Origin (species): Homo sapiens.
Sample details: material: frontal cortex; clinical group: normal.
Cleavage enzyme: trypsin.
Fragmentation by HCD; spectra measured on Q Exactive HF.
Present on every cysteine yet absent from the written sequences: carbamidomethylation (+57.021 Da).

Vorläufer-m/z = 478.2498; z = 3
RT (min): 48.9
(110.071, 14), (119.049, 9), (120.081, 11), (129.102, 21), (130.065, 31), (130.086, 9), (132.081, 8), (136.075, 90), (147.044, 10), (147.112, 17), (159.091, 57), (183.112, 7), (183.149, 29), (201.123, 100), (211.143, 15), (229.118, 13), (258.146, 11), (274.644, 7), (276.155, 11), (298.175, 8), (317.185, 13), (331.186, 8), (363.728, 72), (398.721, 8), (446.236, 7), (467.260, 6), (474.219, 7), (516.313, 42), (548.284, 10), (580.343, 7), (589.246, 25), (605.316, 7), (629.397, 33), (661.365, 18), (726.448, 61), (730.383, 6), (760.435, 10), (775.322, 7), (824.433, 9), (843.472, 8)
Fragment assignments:
y1 +K: 147.112
y4 +CQL: 548.284
y4^2: 274.644
y5 +I: 661.365
y5^2: 331.186
y6 +V: 760.435
y7^2 +M: 446.236
y1-H2O: 129.102
y1-NH3: 130.086
Possible peptides:
1. KDSNPMVICQLK - good
Molecular formula: C60H105N17O19S2 | Calculated monoisotopic mass: 1431.7214 Da | Precursor error: +4.3 ppm | Share of listed intensity explained: 13% | Backbone bonds with an ion: 5 of 11 | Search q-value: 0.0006 | Protein match: Tesmin (TESMIN, Q9Y4I5) | Neutral mass: 1431.728 Da | Residues whose order the peaks leave open: K1-P5, C9-L11